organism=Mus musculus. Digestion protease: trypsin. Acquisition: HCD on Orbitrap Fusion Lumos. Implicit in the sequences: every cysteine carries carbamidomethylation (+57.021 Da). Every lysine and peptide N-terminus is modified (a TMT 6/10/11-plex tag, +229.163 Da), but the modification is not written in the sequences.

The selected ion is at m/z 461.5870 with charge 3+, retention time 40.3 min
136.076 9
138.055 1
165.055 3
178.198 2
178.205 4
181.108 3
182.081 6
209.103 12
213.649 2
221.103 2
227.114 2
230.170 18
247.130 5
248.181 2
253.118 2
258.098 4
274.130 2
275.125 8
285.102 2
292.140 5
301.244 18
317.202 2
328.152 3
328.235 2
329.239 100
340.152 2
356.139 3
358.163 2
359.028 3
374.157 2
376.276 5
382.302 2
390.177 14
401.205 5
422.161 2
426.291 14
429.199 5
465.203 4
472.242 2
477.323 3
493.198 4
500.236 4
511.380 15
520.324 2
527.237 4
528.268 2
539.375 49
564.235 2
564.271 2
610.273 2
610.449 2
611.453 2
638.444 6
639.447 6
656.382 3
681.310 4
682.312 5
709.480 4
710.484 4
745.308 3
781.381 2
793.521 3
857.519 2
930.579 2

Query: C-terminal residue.
Tyrosine, symbol Y.

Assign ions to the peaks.
136.08 is immonium Y; 181.11 is internal HA-CO; 182.08 is y(1); 209.10 is internal HA; 230.17 is tag ion; 247.13 is internal HH-CO; 253.12 is y(2); 275.13 is internal HH; 285.10 is internal M[+15.9949]H; 301.24 is a(1); 329.24 is b(1); 356.14 is internal AM[+15.9949]H; 390.18 is y(3); 422.16 is internal M[+15.9949]HH; 426.29 is b(2); 493.20 is internal AM[+15.9949]HH; 511.38 is a(3); 527.24 is y(4); 539.38 is b(3); 610.27 is y(5)-CH4SO; 610.45 is a(4); 638.44 is b(4); 681.31 is y(6)-CH4SO; 709.48 is b(5); 745.31 is y(6)

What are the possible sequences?
VPLVAM[+15.9949]HHAY (0.99)

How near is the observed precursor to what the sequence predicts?
Calc. m/z 461.5866, error +0.9 ppm.

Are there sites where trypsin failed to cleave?
The peptide contains none.